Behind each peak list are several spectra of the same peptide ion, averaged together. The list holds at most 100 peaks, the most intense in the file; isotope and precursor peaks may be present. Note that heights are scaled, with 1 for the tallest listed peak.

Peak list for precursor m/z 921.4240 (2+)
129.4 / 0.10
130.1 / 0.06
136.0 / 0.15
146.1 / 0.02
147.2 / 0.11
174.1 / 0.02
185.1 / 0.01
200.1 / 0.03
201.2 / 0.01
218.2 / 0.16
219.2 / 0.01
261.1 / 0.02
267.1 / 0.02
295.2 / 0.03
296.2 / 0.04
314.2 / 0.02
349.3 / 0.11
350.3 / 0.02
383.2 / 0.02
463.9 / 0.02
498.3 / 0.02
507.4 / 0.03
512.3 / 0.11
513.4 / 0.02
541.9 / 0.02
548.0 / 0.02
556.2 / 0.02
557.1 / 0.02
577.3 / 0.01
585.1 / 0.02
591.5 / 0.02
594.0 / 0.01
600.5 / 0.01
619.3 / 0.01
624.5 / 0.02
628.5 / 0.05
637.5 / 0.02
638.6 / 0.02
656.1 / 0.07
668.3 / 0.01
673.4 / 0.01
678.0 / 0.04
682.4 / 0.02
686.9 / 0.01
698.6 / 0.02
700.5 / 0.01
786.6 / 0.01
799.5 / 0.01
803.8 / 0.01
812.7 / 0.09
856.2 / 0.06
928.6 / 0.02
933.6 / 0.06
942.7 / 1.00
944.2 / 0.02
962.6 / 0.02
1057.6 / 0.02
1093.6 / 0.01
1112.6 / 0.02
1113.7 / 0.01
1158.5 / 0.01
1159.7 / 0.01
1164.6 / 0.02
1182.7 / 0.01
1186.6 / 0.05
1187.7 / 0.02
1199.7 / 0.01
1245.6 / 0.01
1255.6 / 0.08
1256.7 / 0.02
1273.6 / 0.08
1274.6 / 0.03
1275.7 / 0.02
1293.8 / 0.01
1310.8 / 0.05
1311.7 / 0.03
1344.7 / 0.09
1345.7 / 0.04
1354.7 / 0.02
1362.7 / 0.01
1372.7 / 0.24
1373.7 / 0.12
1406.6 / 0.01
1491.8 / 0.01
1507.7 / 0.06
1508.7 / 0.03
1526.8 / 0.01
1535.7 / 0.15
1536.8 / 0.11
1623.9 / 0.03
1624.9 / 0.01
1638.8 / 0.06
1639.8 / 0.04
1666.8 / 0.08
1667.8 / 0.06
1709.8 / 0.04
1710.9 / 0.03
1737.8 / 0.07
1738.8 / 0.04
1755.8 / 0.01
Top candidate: MSPSEPTREESVYMAK
ID confidence: secure
Modified residues: none
Formula: C77H124N20O28S2
Share of listed intensity explained: 24%
Backbone bonds with an ion: 8 of 15
Residues whose order the peaks leave open: P3-E5, P6-E10, S11-V12
Peak annotations:
147.2  y1
218.2  y2
349.3  y3
512.3  y4
698.6  y6
1310.8  y11
656.1  y11^2
1623.9  y14
812.7  y14^2
856.2  y15^2
130.1  y1-NH3
200.1  y2-H2O
548.0  y9-H2O^2
136.0  immonium Y
350.3  y3 M+1
513.4  y4 M+1
1311.7  y11 M+1

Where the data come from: The biological source of the sample is Zea mays. MS/MS fragmentation: HCD. Fragment m/z values are accurate only to about 0.5.